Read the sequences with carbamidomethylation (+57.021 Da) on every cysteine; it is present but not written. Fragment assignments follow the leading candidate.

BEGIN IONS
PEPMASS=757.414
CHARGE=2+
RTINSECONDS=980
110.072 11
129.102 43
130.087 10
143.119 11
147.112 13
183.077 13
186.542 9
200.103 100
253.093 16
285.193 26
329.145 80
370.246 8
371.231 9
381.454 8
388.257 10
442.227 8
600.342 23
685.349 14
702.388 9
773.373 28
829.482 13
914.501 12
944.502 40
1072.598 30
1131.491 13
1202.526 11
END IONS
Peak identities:
147.112: y_1 +K
388.257: y_3 +QL
600.342: y_5 +PD
829.482: y_7 +KT
944.502: y_8 +D
1072.598: y_9 +K
200.103: b_2 +AQ
329.145: b_3 +E
442.227: b_4 +L
685.349: b_6 +KD
914.501: b_8 +KT
129.102: y_1-H2O
130.087: y_1-NH3
370.246: y_3-H2O
371.231: y_3-NH3
183.077: b_2-NH3
Sequence: AQELKDKTPDQLK
Confidence in the match: near certain
Lower-ranked matches: none
Modified residues: none | Molecular formula: C65H112N18O23 | Explained intensity: 75% | Backbone bonds with an ion: 8 of 12 | Species: Paracoccus denitrificans | Measured neutral mass: 1512.813 Da | Order taken from the database: A1-Q2, K7-T8, P9-D10, Q11-L12

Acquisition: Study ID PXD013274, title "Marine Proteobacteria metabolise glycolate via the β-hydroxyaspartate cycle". In terms of species, the sample is from Paracoccus denitrificans PD1222. Sample details: strain: PD1222; material: cells; time: mid-exponential phase; extract: SDS lysate, tryptic peptides (SP3). Enzymatic digestion was performed using trypsin. Which instrument? Q Exactive.